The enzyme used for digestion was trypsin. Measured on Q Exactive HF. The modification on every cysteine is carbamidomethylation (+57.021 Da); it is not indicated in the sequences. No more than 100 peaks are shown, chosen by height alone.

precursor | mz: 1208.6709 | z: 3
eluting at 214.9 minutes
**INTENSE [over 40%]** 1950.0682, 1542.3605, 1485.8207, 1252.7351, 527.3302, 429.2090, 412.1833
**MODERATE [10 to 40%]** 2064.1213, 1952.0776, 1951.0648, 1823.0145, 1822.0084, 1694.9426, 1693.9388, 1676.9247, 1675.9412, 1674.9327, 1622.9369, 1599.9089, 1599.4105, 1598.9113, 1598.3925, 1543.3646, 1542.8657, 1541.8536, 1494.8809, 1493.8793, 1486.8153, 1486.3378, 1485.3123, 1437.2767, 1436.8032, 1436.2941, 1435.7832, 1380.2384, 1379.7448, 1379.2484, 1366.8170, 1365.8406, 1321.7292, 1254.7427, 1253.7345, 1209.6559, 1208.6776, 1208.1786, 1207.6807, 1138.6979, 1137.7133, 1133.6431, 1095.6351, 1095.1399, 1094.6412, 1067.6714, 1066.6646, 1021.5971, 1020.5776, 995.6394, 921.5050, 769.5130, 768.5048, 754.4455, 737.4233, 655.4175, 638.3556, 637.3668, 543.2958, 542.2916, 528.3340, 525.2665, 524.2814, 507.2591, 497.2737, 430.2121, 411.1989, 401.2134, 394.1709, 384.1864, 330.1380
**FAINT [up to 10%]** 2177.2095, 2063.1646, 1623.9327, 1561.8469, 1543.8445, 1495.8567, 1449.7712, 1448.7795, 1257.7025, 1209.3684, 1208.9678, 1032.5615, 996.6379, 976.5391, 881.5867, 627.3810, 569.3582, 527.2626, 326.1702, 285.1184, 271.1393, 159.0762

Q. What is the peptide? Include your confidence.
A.
1. SAGNVILVIDEVHTLIGAGAAEGAIDAANILKPALAR | confident

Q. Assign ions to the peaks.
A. 527.3302 = y5, 655.4175 = y6 +K, 768.5048 = y7 +L, 881.5867 = y8 +I, 995.6394 = y9 +N, 1066.6646 = y10 +A, 1137.7133 = y11 +A, 569.3582 = y11++, 1252.7351 = y12 +D, 1365.8406 = y13 +I, 1493.8793 = y15 +GA, 1622.9369 = y16 +E, 1693.9388 = y17 +A, 1822.0084 = y19 +GA, 1950.0682 = y21 +GA, 2063.1646 = y22 +I, 1321.7292 = y27++, 1379.2484 = y28++ +D, 1435.7832 = y29++ +I, 1541.8536 = y31++ +LV, 1598.3925 = y32++ +I, 159.0762 = b2 +SA, 330.1380 = b4 +GN, 429.2090 = b5 +V, 542.2916 = b6 +I, 754.4455 = b8 +LV, 1448.7795 = b14, 1561.8469 = b15 +L, 1674.9327 = b16 +I, 1485.3123 = b31++, 411.1989 = b5-H2O, 412.1833 = b5-NH3, 524.2814 = b6-H2O, 525.2665 = b6-NH3, 637.3668 = b7-H2O, 638.3556 = b7-NH3, 737.4233 = b8-NH3, 1543.8445 = b15-H2O, 921.5050 = b19-H2O++, 401.2134 = a5, 1208.6776 = prec+++, 271.1393 = internal-GNV, 430.2121 = b5 isotope, 528.3340 = y5 isotope, 543.2958 = b6 isotope, 769.5130 = y7 isotope, 996.6379 = y9 isotope, 1067.6714 = y10 isotope, 1253.7345 = y12 isotope, 1254.7427 = y12 2nd isotope, 1379.7448 = y28++ isotope, 1380.2384 = y28++ 2nd isotope, 1436.2941 = y29++ isotope, 1436.8032 = y29++ 2nd isotope, 1449.7712 = b14 isotope, 1485.8207 = b31++ isotope, 1494.8809 = y15 isotope, 1542.3605 = y31++ isotope, 1542.8657 = y31++ 2nd isotope, 1543.3646 = y31++ 3rd isotope, 1623.9327 = y16 isotope, 1675.9412 = b16 isotope, 1694.9426 = y17 isotope, 1823.0145 = y19 isotope, 1951.0648 = y21 isotope, 1952.0776 = y21 2nd isotope

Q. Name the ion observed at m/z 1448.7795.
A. m/z 1448.7795 is assigned as b14, that is, the first 14 residues (SAGNVILVIDEVHT), charge 1+.